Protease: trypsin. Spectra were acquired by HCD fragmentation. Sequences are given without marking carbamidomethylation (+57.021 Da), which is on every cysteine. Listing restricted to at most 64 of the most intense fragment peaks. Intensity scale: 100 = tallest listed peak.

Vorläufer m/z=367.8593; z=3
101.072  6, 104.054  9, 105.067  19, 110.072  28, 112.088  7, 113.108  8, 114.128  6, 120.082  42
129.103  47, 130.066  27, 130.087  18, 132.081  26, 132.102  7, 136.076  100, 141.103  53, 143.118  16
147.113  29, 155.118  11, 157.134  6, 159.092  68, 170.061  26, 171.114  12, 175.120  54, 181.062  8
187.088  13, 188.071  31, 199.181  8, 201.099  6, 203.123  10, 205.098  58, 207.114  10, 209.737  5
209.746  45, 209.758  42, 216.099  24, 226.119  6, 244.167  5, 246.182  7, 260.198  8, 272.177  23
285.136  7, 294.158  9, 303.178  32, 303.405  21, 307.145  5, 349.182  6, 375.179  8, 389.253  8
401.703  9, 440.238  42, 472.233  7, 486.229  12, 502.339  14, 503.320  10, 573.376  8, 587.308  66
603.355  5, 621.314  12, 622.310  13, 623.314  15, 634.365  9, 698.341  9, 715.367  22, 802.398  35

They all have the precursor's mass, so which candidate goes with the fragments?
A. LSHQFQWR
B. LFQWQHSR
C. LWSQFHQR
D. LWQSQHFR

C fits best. Matches among the b and y ions: 1 for A, 1 for B, 8 for C and 5 for D.

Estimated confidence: 0.98
Assignments:
101.072,Q immonium
110.072,H immonium
112.088,R-NH3 immonium
120.082,F immonium
159.092,W immonium
175.120,y1
272.177,a2
294.158,y4++
303.178,y2
401.703,y6++
440.238,y3
486.229,y7-NH3++
587.308,y4
698.341,y5-NH3
715.367,y5
802.398,y6